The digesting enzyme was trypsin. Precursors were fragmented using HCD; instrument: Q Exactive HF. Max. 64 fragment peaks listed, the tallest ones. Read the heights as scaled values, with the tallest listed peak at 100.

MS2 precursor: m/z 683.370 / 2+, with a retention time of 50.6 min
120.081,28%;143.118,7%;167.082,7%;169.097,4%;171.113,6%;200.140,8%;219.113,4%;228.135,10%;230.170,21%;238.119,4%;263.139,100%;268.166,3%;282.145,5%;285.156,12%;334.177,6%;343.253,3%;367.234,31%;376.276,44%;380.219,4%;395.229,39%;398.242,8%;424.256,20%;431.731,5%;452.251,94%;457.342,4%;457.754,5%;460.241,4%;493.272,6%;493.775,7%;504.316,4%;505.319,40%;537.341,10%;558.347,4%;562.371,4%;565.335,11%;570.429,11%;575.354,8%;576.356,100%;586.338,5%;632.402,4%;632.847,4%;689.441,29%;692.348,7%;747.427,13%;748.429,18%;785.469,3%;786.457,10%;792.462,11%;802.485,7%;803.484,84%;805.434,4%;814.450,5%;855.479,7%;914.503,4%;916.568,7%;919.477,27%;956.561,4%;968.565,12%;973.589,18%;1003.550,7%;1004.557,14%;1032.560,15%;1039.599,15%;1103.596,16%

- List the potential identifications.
  * [TMT6plex]-VSM[Oxidation]ELGGLAPF [0.99]

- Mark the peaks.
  {"y2": 263.14, "imm. F": 120.08, "b7": 919.48, "tag ion": 230.17, "b9": 1103.60, "b8": 1032.56, "b9-CH4SO": 1039.60, "b8-CH4SO": 968.57, "b4": 692.35, "b7-CH4SO": 855.48, "y3": 334.18, "b5": 805.43}

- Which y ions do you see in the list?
  y2 and y3.